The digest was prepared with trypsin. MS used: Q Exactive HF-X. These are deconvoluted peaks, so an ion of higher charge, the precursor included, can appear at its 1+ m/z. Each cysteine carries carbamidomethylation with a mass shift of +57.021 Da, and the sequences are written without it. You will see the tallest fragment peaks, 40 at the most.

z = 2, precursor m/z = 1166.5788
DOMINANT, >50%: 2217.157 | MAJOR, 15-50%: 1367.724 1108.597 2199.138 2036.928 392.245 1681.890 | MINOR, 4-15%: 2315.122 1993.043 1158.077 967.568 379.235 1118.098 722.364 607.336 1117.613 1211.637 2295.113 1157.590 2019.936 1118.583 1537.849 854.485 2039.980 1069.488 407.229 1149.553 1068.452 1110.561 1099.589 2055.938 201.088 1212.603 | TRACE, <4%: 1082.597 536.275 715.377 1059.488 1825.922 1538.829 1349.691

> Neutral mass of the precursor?
First m/z − 1.00728, then × 2: 2331.143 Da.

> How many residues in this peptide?
The peptide has 22 residues.

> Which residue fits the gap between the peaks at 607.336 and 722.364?
The interval measures 115.028 and matches aspartate (D), residue mass 115.027.

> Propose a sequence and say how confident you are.
QLS(+79.97)LEGSGLGVEDLK(+4.03)DNTPSGK(+4.03) (confidence 0.95)

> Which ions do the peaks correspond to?
1367.724	y13
392.245	y4
1681.890	y17
1993.043	y20-H3PO4
1158.077	parent-NH3^2
967.568	y9
722.364	y7
607.336	y6
1211.637	y11
854.485	y8
1082.597	y10

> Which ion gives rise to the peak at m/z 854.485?
m/z 854.485 = y8; the last 8 residues (KDNTPSGK), charge 1+.

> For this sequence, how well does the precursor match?
That is an error of -0.7 ppm, since the calculated m/z is 1166.5796.

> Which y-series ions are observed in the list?
y4, y6, y7, y8, y9, y10, y11, y13 and y17.

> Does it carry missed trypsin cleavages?
No.